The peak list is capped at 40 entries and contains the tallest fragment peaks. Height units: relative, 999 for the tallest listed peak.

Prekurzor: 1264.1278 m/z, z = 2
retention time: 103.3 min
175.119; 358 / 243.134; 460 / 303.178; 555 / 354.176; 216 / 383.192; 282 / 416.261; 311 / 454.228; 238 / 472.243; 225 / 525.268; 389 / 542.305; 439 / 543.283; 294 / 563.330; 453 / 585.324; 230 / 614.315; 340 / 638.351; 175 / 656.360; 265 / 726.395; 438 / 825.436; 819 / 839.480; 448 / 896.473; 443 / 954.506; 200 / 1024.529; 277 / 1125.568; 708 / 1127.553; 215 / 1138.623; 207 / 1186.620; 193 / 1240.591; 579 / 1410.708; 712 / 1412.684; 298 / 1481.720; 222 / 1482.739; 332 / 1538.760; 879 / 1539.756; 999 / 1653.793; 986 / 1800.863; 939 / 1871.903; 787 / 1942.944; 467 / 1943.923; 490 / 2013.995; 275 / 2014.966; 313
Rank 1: LELSAAAAFN[Deamidated]GAGIDGNDIYFLGAR (prob. 0.95)
Modifications: deamidation on N10; Molecular formula: C113H171N29O37; Precursor error: +0.8 ppm; Backbone bonds with an ion: 16 of 24; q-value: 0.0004; Protein: Outer membrane porin (Pden_2763, A1B5Q3); Residues: 253-277; Taxon: Paracoccus denitrificans; Residues whose order the peaks leave open: L1-E2, L3-A6, G11-A12, G13-I14, G16-N17, G23-A24
Annotation:
175.12	y1
243.13	b2
303.18	y3
416.26	y4
563.33	y5
585.32	b6
638.35	b7-H2O
656.36	b7
726.40	y6
839.48	y7
954.51	y8
1125.57	y10
1240.59	y11
1410.71	y13
1538.76	y15
1539.76	y15 iso1
1653.79	y16
1800.86	y17
1871.90	y18
1942.94	y19

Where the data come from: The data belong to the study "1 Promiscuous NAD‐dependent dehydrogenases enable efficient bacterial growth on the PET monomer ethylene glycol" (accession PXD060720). Organism: Paracoccus denitrificans SD1. Recorded for this sample: material: cells. For digestion, trypsin was used. Acquired on Orbitrap Exploris 480 with HCD.